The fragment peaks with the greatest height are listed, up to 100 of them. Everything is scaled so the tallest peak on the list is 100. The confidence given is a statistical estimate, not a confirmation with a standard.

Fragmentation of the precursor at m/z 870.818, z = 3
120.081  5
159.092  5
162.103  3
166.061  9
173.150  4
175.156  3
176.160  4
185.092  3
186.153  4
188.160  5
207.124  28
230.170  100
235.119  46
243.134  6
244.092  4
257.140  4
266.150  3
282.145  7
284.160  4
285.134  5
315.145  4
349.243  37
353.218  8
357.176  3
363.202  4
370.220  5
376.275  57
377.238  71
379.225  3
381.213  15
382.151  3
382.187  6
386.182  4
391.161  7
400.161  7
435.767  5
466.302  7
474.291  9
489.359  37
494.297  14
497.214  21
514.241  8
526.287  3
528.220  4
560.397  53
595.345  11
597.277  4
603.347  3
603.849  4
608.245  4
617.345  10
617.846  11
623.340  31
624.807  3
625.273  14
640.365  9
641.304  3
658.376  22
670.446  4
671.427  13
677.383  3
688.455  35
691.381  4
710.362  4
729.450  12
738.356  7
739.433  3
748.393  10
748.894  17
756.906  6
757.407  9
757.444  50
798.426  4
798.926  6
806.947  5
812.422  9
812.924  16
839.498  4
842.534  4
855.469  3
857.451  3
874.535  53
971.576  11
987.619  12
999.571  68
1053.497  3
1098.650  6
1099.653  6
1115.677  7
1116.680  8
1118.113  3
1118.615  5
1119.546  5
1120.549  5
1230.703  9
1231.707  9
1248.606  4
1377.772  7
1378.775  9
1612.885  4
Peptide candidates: {"[+229.1629]-FPPSVLEPHFDQIWQALK[+229.1629]": "99%"}
Mods: a TMT 6/10/11-plex tag on the N-terminus and a TMT 6/10/11-plex tag on K18
Elemental formula: C120[13C]8H190N26[15N]2O30
Share of listed intensity explained: 85%
Organism: Drosophila melanogaster
Neutral mass: 2609.432 Da
Residues whose order the peaks leave open: P3-S4, L6-E7, P8-H9
Peak labels: 120.081 imm(F) | 159.092 imm(W) | 185.092 int(PS) | 207.124 int(PH-CO) | 230.170 tag ion | 235.119 int(PH) | 243.134 int(LE) | 244.092 int(DQ) | 257.140 int(HF-CO) | 266.150 int(PSV-H2O) | 282.145 int(PPS) | 284.160 int(PSV) | 285.134 int(HF) | 315.145 int(WQ) | 349.243 a1 | 357.176 int(DQI) | 376.275 y1 | 377.238 b1 | 381.213 int(PPSV) | 382.187 int(PHF) | 386.182 int(WQA) | 391.161 int(FDQ) | 400.161 int(HFD) | 474.291 b2 | 489.359 y2 | 494.297 int(PPSVL) | 497.214 int(PHFD) | 526.287 int(PSVLE) | 528.220 int(HFDQ) | 560.397 y3 | 617.345 b9++ | 617.846 b9++ isotope | 623.340 int(PPSVLE) | 625.273 int(PHFDQ) | 640.365 b4-H2O | 658.376 b4 | 670.446 y4-H2O | 671.427 y4-NH3 | 688.455 y4 | 729.450 a5 | 738.356 int(PHFDQI) | 739.433 b5-H2O | 748.393 b11++ | 748.894 b11++ isotope | 757.444 b5 | 812.422 b12++ | 812.924 b12++ isotope | 874.535 y5 | 971.576 a7 | 987.619 y6 | 999.571 b7 | 1098.650 y7-NH3 | 1099.653 y7-NH3 isotope | 1115.677 y7 | 1116.680 y7 isotope | 1230.703 y8 | 1231.707 y8 isotope | 1377.772 y9 | 1378.775 y9 isotope

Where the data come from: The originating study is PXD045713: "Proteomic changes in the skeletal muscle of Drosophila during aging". Sample: Drosophila melanogaster. Conditions of this sample: run type: fraction series; strain: w1118; material: thorax (skeletal muscle), male; mixed conditions: age 1 week and 8 weeks; fraction: 13. Proteins were cut into peptides with trypsin. Acquired on Orbitrap Fusion with HCD.